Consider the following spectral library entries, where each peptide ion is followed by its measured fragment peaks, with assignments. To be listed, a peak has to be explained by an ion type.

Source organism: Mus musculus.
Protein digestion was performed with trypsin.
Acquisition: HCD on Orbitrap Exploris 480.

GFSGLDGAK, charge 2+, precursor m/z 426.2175
120.081, 81 "Imm-F"
129.102, 4 "y1-H2O"
130.087, 3 "y1-NH3"
145.061, 1 "SG internal"
147.113, 7 "y1"
177.103, 100 "a2"
200.139, 1 "y2-H2O"
205.098, 19 "b2"
207.113, 1 "FS-CO internal"
217.099, 3 "FS-H2O internal"
218.150, 3 "y2"
235.109, 2 "FS internal"
258.145, 1 "y3-NH3"
275.172, 18 "y3"
286.141, 1 "GLD internal"
292.129, 2 "b3"
315.167, 5 "y7-H2O++"
324.173, 1 "y7++"
331.142, 1 "b4-H2O"
372.190, 1 "y4-H2O"
373.176, 3 "y4-NH3"
388.701, 6 "y8-H2O++"
390.199, 10 "y4"
417.213, 9 "prec-H2O++"
503.285, 6 "y5"
559.250, 1 "b6-H2O"
560.305, 21 "y6"
629.327, 5 "y7-H2O"
647.337, 86 "y7"
Assignment confidence: high

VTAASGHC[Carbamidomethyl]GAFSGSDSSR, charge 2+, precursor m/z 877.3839
110.071, 12 "Imm-H"
175.119, 15 "y1"
183.113, 10 "b2-H2O"
254.150, 30 "b3-H2O"
272.159, 9 "b3"
282.117, 7 "SGH internal"
315.202, 12 "a4"
343.196, 9 "b4"
349.184, 44 "y3"
596.314, 21 "a7"
608.262, 16 "y6"
624.318, 37 "b7"
634.264, 48 "y12++"
662.767, 28 "y13++"
695.300, 31 "y7"
706.285, 46 "y14++"
741.805, 47 "y15++"
756.346, 14 "a8"
777.324, 68 "y16++"
784.338, 20 "b8"
827.850, 44 "y17++"
842.361, 38 "y8"
868.374, 68 "prec-H2O++"
912.394, 23 "b10"
913.401, 24 "y9"
970.426, 69 "y10"
1059.464, 11 "b11"
1130.453, 100 "y11"
1267.505, 27 "y12"
1324.524, 28 "y13"
1405.580, 20 "b15"
1411.568, 38 "y14"
1553.621, 9 "y16"
Assignment confidence: high

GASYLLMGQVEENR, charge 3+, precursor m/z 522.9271
129.066, 31 "b2"
136.076, 27 "Imm-Y"
175.119, 16 "y1"
216.100, 12 "b3"
289.162, 21 "y2"
317.130, 9 "MGQ internal"
364.187, 17 "SYL internal"
418.205, 35 "y3"
464.250, 8 "a5"
492.246, 11 "b5"
529.234, 9 "y4-H2O"
547.247, 100 "y4"
605.332, 11 "b6"
646.316, 78 "y5"
774.378, 15 "y6"
814.370, 16 "y7-NH3"
831.395, 67 "y7"
962.436, 35 "y8"
1075.514, 14 "y9"
Assignment confidence: high